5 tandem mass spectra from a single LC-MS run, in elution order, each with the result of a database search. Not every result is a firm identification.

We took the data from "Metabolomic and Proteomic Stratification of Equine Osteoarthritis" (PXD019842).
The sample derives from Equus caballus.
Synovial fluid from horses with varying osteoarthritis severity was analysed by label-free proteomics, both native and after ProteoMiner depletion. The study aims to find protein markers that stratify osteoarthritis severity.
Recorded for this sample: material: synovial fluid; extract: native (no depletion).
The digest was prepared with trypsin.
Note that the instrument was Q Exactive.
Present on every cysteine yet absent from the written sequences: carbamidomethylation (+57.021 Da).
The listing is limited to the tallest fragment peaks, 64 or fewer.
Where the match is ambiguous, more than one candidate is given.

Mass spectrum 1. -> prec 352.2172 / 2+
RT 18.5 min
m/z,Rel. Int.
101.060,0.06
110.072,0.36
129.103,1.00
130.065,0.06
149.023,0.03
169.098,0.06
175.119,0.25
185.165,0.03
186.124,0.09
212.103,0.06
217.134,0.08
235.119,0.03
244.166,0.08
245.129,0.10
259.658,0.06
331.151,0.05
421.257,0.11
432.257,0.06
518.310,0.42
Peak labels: no assignments
Possible sequences: unassigned

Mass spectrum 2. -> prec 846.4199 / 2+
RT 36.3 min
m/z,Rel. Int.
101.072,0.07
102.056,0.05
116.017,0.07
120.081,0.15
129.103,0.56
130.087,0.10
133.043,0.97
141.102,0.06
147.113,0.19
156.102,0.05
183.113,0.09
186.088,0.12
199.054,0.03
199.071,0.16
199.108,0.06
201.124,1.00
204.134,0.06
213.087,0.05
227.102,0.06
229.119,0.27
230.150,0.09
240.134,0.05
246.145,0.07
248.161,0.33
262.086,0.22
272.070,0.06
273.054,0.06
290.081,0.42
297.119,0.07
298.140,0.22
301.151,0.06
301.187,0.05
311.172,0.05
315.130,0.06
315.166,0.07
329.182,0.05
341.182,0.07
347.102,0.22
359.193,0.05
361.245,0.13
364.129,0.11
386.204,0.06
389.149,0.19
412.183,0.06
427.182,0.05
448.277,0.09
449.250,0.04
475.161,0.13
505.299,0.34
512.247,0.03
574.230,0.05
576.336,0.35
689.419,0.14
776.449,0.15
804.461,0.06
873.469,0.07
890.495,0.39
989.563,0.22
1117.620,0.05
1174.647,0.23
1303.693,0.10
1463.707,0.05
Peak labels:
147.113,y1 +K
248.161,y2 +T
361.245,y3 +I
448.277,y4 +S
505.299,y5 +G
576.336,y6 +A
689.419,y7 +L
776.449,y8 +S
890.495,y9 +N
989.563,y10 +V
1117.620,y11 +Q
1174.647,y12 +G
1303.693,y13 +E
1463.707,y14 +C
229.119,b2 +DI
389.149,b3 +C
129.103,y1-H2O
130.087,y1-NH3
230.150,y2-H2O
873.469,y9-NH3
201.124,a2
186.088,int. GQ
262.086,int. CE-CO
272.070,int. CE-H2O
290.081,int. CE
297.119,int. EGQ-H2O
301.151,int. VNS
315.130,int. EGQ
315.166,int. NSL
329.182,int. SLAG
347.102,int. CEG
359.193,int. GSIT
386.204,int. NSLA
475.161,int. CEGQ
101.072,imm. Q
102.056,imm. E
133.043,imm. C(cam)
Possible sequences:
#1 DICEGQVNSLAGSITK | 99%
Chemical formula: C69H118N20O27S
Explained intensity: 81%
From protein: Complement C3 (C3, F7BTW7)
Taxon: Equus caballus

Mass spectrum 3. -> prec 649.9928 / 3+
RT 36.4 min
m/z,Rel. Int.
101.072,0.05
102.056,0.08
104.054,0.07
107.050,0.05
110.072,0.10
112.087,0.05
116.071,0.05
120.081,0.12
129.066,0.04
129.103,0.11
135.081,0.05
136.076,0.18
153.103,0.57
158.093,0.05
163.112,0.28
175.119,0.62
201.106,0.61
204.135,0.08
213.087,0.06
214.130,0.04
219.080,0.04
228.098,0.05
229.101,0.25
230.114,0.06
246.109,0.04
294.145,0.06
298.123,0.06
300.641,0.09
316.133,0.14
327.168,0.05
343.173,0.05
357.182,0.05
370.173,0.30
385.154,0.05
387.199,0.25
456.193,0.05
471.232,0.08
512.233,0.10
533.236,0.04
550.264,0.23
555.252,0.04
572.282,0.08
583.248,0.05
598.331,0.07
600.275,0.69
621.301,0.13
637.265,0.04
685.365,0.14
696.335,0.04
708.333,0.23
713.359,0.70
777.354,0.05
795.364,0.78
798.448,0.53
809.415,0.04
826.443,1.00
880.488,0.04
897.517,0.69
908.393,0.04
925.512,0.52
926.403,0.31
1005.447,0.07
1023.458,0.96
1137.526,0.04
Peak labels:
175.119,y1 +R
387.199,y3 +PD
550.264,y4 +Y
621.301,y5 +A
708.333,y6 +S
795.364,y7 +S
926.403,y8 +M
1023.458,y9 +P
512.233,y9^2
214.130,b2 +RG
343.173,b3 +E
471.232,b4 +Q
600.275,b5 +E
300.641,b5^2
713.359,b6 +L
357.182,b6^2
826.443,b7 +L
925.512,b8 +V
158.093,y1-NH3
370.173,y3-NH3
533.236,y4-NH3
777.354,y7-H2O
908.393,y8-H2O
1005.447,y9-H2O
583.248,b5-NH3
696.335,b6-NH3
809.415,b7-NH3
572.282,a5
685.365,a6
798.448,a7
897.517,a8
201.106,int. PM-CO
213.087,int. PD
219.080,int. MS
228.098,int. SSA-H2O
229.101,int. PM
246.109,int. SSA
298.123,int. PMS-H2O
316.133,int. PMS
637.265,int. PMSSAY
101.072,imm. Q
102.056,imm. E
104.054,imm. M
112.087,imm. R-NH3
136.076,imm. Y
Possible sequences:
#1 RGEQELLVPMSSAYPDR | 99%
Chemical formula: C83H134N24O28S
Explained intensity: 85%
From protein: Alpha-1-B glycoprotein (A1BG, F6VJR6)
Taxon: Equus caballus

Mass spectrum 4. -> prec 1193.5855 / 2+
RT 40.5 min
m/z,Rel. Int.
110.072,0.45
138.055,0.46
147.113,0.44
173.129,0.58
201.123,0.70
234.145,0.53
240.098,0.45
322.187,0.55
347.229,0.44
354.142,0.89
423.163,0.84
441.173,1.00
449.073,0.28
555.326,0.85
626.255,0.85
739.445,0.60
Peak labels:
147.113,y1 +K
234.145,y2 +S
347.229,y3 +L
555.326,y5 +HA
739.445,y7 +AL
240.098,b2 +[Gln->pyro-Glu]-QQ
354.142,b3 +N
441.173,b4 +S
626.255,b6 +QG
423.163,b4-H2O
173.129,int. TV-CO
201.123,int. TV
322.187,int. ALH
110.072,imm. H
Possible sequences:
#1 [Gln->pyro-Glu]-QQNSQGGFSSTQDTVVALHALSK | 90%
Chemical formula: C101H160N30O37
Explained intensity: 93%
From protein: Alpha-2-macroglobulin (A2M, F6RI47)
Taxon: Equus caballus

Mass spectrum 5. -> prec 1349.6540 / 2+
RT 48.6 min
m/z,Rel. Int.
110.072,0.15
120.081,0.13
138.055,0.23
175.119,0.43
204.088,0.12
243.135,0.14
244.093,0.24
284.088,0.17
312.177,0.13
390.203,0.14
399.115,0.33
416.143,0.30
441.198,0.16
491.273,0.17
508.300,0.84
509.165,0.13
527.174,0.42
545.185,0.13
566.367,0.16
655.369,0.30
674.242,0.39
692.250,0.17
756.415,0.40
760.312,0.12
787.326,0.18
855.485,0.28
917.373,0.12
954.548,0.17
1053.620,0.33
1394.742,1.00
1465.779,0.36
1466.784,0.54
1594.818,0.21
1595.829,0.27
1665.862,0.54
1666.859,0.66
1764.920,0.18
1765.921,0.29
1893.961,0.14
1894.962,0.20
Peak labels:
175.119,y1 +R
312.177,y2 +H
508.300,y4 +PV
655.369,y5 +F
756.415,y6 +T
855.485,y7 +V
954.548,y8 +V
1053.620,y9 +V
1394.742,y12 +PED
1465.779,y13 +A
1594.818,y14 +E
1665.862,y15 +A
1764.920,y16 +V
1893.961,y17 +E
545.185,b5
692.250,b6 +F
491.273,y4-NH3
284.088,b3-H2O
399.115,b4-H2O
527.174,b5-H2O
674.242,b6-H2O
787.326,b7-H2O
243.135,int. LE
244.093,int. DQ
390.203,int. FLE
416.143,int. GDDQ
441.198,int. PEDV
110.072,imm. H
120.081,imm. F
1466.784,y13 M+1
1595.829,y14 M+1
1666.859,y15 M+1
1765.921,y16 M+1
1894.962,y17 M+1
Possible sequences:
#1 EGDDQFLEVAEAPEDVVVTFPVHR | 99%
Chemical formula: C120H180N30O41
Explained intensity: 92%
From protein: Alpha-1-B glycoprotein (A1BG, F6VJR6)
Taxon: Equus caballus